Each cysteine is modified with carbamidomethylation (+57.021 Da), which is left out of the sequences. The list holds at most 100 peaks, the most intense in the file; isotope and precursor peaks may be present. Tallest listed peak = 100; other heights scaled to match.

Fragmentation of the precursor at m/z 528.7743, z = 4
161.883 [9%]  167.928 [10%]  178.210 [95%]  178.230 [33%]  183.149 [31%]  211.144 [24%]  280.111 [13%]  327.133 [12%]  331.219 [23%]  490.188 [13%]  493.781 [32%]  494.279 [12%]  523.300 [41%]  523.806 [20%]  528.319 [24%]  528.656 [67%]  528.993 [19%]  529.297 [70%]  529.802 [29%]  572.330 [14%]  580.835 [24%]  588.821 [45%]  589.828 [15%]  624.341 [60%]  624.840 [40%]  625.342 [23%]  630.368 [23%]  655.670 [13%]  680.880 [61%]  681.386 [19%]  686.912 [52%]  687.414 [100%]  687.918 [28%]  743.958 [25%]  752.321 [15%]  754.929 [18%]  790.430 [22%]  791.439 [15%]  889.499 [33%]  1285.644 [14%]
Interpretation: ENTYPFLAMIMLK[GG]DRR, strong
Modified residues: a diglycine remnant of ubiquitin on K13
Molecular formula: C93H150N26O26S2
Theoretical neutral mass: 2111.0656 Da
Share of listed intensity explained: 30%
Backbone bonds with an ion: 5 of 15
Protein's organism: Homo sapiens
Order not fixed by the main ion series: E1-F6, I10-D14
Peak assignments: 327.133 = b_3-H2O, 331.219 = y_2, 490.188 = b_4-H2O, 523.300 = y_7²⁺, 523.806 = y_7²⁺ iso1, 588.821 = y_8²⁺, 624.341 = y_9²⁺, 624.840 = y_9²⁺ iso1, 625.342 = y_9²⁺ iso2, 680.880 = y_10²⁺, 681.386 = y_10²⁺ iso1, 752.321 = b_6

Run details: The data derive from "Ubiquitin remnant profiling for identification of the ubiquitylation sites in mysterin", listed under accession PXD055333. The sample was taken from Homo sapiens. The sample: strain: HEK293T; material: cells; genotype: mysterin RING finger and RZ finger mutant (H4014N/H4509A) overexpression; extract: K-ε-GG ubiquitin remnant peptide enrichment. The digesting enzyme was trypsin. Acquired on Orbitrap Fusion Lumos with HCD.